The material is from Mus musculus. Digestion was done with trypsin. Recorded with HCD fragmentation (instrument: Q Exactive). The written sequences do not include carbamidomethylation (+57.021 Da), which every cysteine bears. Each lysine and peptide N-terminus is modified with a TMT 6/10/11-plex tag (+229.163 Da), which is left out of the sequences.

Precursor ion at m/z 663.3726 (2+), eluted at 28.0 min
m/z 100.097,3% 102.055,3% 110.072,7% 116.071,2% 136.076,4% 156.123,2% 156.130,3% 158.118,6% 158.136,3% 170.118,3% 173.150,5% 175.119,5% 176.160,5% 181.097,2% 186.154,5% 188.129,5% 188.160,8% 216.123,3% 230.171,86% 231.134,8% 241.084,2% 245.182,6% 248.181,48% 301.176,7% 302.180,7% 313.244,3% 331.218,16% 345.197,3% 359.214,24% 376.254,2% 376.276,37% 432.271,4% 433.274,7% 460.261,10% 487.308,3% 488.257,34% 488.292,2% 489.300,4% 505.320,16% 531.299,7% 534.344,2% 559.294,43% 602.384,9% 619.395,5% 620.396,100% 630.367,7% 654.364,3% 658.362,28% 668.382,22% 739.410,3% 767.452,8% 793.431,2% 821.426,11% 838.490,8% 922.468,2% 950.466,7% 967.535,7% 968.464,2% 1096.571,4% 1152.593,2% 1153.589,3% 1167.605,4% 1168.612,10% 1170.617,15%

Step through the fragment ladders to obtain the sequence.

For precursor m/z 663.3726 and charge 2+: neutral mass 1324.731 Da.

The y ions, taken from the C-terminus, build up from water plus a proton (19.018):
y1 376.276: +357.258 = K(+229.16)
y2 505.320: +129.044 = E
y3 668.382: +163.062 = Y
y4 767.452: +99.070 = V
y5 838.490: +71.038 = A
y6 967.535: +129.045 = E
MH+ exceeds the last y ion by 358.20, corresponding to E with the terminal +229.16

b ions: N-terminus first, starting mass one proton (1.007):
b1 359.214: +358.207 = E with the terminal +229.16
b2 488.257: +129.043 = E
b3 559.294: +71.037 = A
b4 658.362: +99.068 = V
b5 821.426: +163.064 = Y
b6 950.466: +129.040 = E
Between the last b ion and the whole peptide (MH+ - H2O): 357.26 = K(+229.16)

EEAVYEK matches; calculated mass 1324.728 Da.

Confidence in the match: near certain, 99%
Peak identities: y1 376.28, y2 505.32, y3 668.38, y4 767.45, y5 838.49, y6 967.54, b1 359.21, b2 488.26, b3 559.29, b4 658.36, b5 821.43, b6 950.47, y2-H2O 487.31, y2-NH3 488.29, a1 331.22, a2 460.26, a3 531.30, a4 630.37, a5 793.43, a6 922.47, precursor-H2O^2+ 654.36, imm(E) 102.06, imm(Y) 136.08, whole tag 230.17